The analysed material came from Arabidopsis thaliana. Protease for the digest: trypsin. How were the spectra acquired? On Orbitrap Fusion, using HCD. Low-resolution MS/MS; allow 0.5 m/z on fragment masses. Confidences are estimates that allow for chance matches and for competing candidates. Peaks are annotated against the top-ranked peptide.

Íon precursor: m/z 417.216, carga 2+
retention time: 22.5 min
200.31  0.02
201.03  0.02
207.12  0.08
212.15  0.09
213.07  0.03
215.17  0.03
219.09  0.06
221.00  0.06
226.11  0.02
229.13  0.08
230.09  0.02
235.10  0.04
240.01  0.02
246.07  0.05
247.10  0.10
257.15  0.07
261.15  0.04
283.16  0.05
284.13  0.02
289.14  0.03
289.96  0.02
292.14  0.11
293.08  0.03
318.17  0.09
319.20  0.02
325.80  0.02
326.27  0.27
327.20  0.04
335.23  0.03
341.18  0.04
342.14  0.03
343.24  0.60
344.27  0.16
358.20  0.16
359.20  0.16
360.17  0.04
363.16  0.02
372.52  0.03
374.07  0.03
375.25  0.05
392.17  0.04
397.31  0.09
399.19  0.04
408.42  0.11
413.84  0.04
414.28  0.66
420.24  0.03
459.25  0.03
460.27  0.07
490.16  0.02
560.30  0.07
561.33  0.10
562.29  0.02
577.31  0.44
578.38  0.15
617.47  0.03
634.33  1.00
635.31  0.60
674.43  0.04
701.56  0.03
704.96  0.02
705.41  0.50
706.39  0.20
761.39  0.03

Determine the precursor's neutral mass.
Take the m/z, subtract 1.00728, multiply what remains by 2, and you get 832.417 Da.

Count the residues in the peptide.
It contains 9 residues.

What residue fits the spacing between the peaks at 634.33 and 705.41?
The gap amounts to 71.08; the matching residue is alanine (A) at residue mass 71.04.

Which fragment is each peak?
343.24 y3 | 414.28 y4 | 577.31 y5 | 634.33 y6 | 318.17 y6 2+ | 705.41 y7 | 257.15 b4 | 420.24 b5 | 326.27 y3-NH3 | 397.31 y4-NH3 | 408.42 precursor-H2O 2+ | 578.38 y5 M+1 | 706.39 y7 M+1

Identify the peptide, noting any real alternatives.
GAAGYAPAR
Confidence: 99%

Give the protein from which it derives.
Cysteine protease RD19A (RD19A, P43296), residues 310 to 318; the same sequence is also encoded elsewhere (other genes: 2).

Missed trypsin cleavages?
No missed cleavages.

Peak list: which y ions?
y3, y4, y5, y6 and y7.